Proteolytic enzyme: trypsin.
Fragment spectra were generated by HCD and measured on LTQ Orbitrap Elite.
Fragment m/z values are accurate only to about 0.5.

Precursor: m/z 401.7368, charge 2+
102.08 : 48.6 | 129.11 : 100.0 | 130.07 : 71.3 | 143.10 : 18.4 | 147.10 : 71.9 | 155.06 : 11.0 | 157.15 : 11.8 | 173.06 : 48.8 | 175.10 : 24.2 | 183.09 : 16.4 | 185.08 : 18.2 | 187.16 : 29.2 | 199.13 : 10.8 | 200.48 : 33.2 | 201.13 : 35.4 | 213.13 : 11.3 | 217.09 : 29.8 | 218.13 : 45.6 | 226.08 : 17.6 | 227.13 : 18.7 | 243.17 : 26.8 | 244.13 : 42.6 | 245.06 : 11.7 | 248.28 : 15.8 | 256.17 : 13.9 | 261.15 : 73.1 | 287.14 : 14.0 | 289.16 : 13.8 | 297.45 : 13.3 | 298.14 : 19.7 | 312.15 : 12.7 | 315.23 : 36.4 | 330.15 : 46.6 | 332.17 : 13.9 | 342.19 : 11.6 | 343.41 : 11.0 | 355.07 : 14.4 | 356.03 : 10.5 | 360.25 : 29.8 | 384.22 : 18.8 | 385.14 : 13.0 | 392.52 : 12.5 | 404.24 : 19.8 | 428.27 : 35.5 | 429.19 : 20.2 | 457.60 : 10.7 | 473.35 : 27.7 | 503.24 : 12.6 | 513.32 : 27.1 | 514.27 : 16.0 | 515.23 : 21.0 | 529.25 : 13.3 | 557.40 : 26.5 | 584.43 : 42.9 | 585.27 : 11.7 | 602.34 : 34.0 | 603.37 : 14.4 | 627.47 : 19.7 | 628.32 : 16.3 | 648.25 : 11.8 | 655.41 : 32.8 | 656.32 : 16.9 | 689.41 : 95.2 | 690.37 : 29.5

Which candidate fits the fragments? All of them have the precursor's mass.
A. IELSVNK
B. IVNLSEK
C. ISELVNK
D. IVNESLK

Candidate C. Matched b and y ions: 7 for A, 4 for B, 9 for C and 4 for D.

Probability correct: 0.99
Ion assignments:
129.11	y1-H2O
147.10	y1
173.06	a2
183.09	b2-H2O
201.13	b2
243.17	y2-H2O
261.15	y2
312.15	b3-H2O
330.15	b3
342.19	y3-H2O
360.25	y3
473.35	y4
602.34	y5
603.37	y5 13C
689.41	y6
690.37	y6 13C